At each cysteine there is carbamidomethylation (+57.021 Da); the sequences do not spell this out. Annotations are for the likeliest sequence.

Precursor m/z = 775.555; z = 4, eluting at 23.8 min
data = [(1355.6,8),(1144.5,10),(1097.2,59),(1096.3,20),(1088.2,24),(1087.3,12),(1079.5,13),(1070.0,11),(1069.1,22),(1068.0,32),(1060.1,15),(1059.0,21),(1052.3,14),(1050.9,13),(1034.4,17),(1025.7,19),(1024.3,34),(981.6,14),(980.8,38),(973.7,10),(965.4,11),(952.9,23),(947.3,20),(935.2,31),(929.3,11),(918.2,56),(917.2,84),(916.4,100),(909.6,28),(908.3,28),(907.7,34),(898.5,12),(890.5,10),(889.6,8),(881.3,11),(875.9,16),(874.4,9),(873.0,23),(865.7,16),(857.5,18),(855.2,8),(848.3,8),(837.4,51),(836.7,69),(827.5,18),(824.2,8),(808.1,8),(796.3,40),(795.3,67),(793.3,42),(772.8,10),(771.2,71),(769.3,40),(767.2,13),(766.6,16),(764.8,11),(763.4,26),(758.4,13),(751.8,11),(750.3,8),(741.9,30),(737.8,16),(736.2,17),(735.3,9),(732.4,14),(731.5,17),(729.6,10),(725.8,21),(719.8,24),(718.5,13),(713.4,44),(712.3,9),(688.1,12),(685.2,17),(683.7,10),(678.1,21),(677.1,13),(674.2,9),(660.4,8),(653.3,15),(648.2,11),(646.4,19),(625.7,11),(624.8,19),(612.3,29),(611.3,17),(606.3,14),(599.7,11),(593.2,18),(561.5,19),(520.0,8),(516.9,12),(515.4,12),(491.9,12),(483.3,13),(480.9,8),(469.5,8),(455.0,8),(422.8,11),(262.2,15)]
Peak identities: 793.3 -> y14(2+), 836.7 -> y15(2+) +S, 916.4 -> y16(2+) +C, 980.8 -> y17(2+) +E, 1024.3 -> y18(2+) +S, 1068.0 -> y19(2+) +S, 769.3 -> y21(3+) +IG, 262.2 -> b2 +TC, 795.3 -> b7, 965.4 -> b9 +IG, 1052.3 -> b10 +S, 758.4 -> b14(2+), 1034.4 -> b10-H2O, 455.0 -> y8(2+) or b8(2+), 908.3 -> b8 or y8, 1096.3 -> b20(2+) or y20(2+), 771.2 -> precursor-H2O(4+), 796.3 -> b7 M+1
Leading candidate: TCSDSEDIGSSECSDTDSEEQGDHARPK
Estimated confidence: high
Could also be: none close
Monoisotopic mass: 3098.1949 Da; Intensity explained: 32%; From protein: Serine/threonine-protein kinase RIO1 (RIOK1, Q9BRS2); Species: Homo sapiens; Observed mass: 3098.191 Da; Stretches of unproven order: T1-C2, S3-D7, I8-G9, D15-K28

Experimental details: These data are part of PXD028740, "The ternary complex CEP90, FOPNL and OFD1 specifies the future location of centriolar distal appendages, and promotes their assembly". This sample is of Homo sapiens origin. The sample: strain: HEK293 Flp-In T-REx; material: centrosome-nucleus complexes; extract: streptavidin pull-down (BioID). Proteolysis was carried out with trypsin. Spectra were recorded on Orbitrap Fusion using CID fragmentation. Fragment tolerance: 0.5 m/z.